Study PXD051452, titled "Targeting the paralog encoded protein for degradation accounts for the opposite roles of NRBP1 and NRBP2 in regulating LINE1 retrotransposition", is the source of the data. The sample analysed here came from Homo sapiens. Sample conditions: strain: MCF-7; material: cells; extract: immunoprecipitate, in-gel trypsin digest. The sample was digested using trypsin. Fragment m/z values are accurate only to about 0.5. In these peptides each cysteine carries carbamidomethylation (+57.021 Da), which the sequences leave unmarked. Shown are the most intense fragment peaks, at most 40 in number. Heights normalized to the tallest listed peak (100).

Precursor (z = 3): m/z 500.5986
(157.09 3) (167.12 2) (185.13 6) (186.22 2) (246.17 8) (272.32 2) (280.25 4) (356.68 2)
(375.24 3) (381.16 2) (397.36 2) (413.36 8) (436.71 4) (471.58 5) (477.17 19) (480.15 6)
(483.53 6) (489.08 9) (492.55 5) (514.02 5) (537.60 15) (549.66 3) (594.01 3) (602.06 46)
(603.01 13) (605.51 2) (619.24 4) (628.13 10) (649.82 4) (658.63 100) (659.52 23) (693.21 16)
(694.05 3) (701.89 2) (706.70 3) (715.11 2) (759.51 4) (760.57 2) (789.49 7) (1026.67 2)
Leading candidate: [+26.0157]-ASLENSLREVEAR, probability 85%
Mods: an acetaldehyde adduct on the N-terminus
Precursor mass error: +0.0 ppm
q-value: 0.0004
Order not fixed by the main ion series: R8-E9, A12-R13
What each peak is: 246.17 [y2 +AR], 375.24 [y3 +E], 759.51 [y6 +REV], 436.71 [y7++ +L], 480.15 [y8++ +S], 537.60 [y9++ +N], 602.06 [y10++ +E], 658.63 [y11++ +L], 701.89 [y12++ +S], 185.13 [b2 +[+26.0157]-AS], 1026.67 [b9], 514.02 [b9++], 167.12 [b2-H2O], 280.25 [b3-H2O], 628.13 [b11++ or b6], 693.21 [y12-H2O++ or y12-NH3++], 760.57 [y6 M+1]